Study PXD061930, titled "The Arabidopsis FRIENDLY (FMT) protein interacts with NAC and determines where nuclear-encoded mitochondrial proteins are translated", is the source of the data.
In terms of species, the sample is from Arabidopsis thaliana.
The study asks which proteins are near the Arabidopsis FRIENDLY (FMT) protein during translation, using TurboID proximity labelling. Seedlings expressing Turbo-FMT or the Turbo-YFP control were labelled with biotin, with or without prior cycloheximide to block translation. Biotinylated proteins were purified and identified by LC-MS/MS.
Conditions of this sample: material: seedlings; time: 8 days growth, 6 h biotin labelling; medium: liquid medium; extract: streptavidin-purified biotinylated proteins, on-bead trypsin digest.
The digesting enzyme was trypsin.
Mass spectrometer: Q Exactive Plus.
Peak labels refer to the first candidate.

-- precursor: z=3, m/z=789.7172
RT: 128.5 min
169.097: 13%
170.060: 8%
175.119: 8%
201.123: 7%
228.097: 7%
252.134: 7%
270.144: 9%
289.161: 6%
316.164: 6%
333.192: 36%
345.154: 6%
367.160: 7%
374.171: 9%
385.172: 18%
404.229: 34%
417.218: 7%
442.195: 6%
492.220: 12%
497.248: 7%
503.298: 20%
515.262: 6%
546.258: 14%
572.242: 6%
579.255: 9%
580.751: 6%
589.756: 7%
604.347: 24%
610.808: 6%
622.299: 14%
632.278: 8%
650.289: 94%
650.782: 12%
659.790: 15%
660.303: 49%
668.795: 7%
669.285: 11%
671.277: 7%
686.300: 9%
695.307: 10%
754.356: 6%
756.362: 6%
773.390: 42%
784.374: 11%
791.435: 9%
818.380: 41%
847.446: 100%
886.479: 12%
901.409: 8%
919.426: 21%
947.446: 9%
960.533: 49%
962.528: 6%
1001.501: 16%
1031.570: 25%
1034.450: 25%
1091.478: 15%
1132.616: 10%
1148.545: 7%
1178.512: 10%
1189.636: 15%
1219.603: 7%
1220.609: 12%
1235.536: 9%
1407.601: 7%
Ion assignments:
175.12 y1 +R
289.16 y2 +N
417.22 y3 +Q
546.26 y4 +E
660.30 y5 +N
773.39 y6 +L
886.48 y7 +I
1001.50 y8 +D
784.37 b9
947.45 b10 +Y
756.36 y6-NH3
169.10 b2-H2O
Likeliest peptide: VSDPSLGGAYNGTFDILNEQNR
Match probability: 90%
Runners-up: none found
Formula: C101H155N29O37
Monoisotopic mass: 2366.1139 Da
Precursor mass error: +6.7 ppm
Matched intensity: 19%
Cleavages seen: 10 of 21
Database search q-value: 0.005